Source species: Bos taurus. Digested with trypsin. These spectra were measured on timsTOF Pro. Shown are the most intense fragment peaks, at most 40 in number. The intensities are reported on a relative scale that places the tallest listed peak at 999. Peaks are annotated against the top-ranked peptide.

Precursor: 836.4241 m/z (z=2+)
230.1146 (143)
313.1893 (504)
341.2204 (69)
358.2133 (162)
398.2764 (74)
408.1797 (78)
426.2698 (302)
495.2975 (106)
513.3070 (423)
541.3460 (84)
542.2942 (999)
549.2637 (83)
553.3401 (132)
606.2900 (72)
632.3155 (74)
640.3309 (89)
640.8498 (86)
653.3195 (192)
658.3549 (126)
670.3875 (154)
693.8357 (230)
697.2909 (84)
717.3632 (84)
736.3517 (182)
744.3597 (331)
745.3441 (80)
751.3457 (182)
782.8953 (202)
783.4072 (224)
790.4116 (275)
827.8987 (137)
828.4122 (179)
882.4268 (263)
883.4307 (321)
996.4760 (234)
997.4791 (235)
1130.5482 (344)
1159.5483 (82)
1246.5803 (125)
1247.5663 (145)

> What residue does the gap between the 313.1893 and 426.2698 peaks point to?
Taking the difference yields 113.0805, in agreement with leucine or isoleucine (L/I), residue mass 113.0841.

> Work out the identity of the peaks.
230.11 = y2, 358.21 = y3, 542.29 = y5, 882.43 = y8, 996.48 = y9, 1159.55 = y10, 1246.58 = y11, 744.36 = y13²⁺, 313.19 = b3, 426.27 = b4, 513.31 = b5, 790.41 = b7, 1130.55 = b10, 653.32 = y6-NH3, 495.30 = b5-H2O, 658.35 = b6-H2O, 398.28 = a4, 827.90 = precursor-NH3²⁺, 997.48 = y9+i

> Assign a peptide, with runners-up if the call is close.
AIQISYNPDQPSKPN, 99%

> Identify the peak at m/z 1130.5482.
The ion observed at m/z 1130.5482 is b10. It represents the first 10 residues (AIQISYNPDQ), charge 1+.

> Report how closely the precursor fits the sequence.
The deviation from the calculated m/z of 836.4205 is +4.3 ppm.

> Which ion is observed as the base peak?
The identity of the m/z 542.2942 peak is y5: the last 5 residues (PSKPN), charge 1+.

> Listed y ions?
y2, y3, y5, y8, y9, y10, y11 and y13.